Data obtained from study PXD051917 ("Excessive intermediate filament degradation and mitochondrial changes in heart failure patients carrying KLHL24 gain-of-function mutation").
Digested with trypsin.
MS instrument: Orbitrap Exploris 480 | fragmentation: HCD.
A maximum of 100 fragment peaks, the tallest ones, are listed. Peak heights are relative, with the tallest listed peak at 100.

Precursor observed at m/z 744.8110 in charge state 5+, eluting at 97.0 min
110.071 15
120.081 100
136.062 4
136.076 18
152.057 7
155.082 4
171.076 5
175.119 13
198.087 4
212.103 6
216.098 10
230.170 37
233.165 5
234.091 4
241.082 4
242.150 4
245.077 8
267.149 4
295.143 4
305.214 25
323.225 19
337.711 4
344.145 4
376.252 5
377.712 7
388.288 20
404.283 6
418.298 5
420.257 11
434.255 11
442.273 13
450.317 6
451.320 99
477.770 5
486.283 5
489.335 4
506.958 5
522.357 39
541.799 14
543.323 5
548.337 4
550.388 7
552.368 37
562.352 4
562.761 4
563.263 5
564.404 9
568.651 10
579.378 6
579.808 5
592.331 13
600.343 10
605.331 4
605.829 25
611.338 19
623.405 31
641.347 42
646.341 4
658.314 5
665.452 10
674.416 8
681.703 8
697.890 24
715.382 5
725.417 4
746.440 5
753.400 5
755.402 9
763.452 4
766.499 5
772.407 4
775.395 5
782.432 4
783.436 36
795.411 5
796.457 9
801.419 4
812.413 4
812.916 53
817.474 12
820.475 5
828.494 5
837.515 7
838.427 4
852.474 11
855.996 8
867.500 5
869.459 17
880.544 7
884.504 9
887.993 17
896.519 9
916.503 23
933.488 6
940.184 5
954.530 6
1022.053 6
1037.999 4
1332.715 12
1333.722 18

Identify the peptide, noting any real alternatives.
[TMTpro]-ALQEAHQQALDDLQAEEDK[TMTpro]VNSLNK[TMTpro]
Reliability: strong, 90%

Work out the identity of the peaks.
m/z 451.320: y1
m/z 812.916: b12²⁺
m/z 641.347: b9²⁺
m/z 305.214: intact tag
m/z 605.829: b8²⁺
m/z 697.890: b10²⁺
m/z 869.459: b13²⁺
m/z 110.071: H immonium
m/z 541.799: b7²⁺
m/z 817.474: b5
m/z 755.402: b11²⁺
m/z 933.488: b14²⁺
m/z 954.530: b6
m/z 746.440: b4
m/z 477.770: b6²⁺
m/z 376.252: b1
m/z 344.145: internal LDD
m/z 489.335: b2
m/z 548.337: y2-NH3

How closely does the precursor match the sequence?
m/z (calc) = 744.8062; error = +6.4 ppm.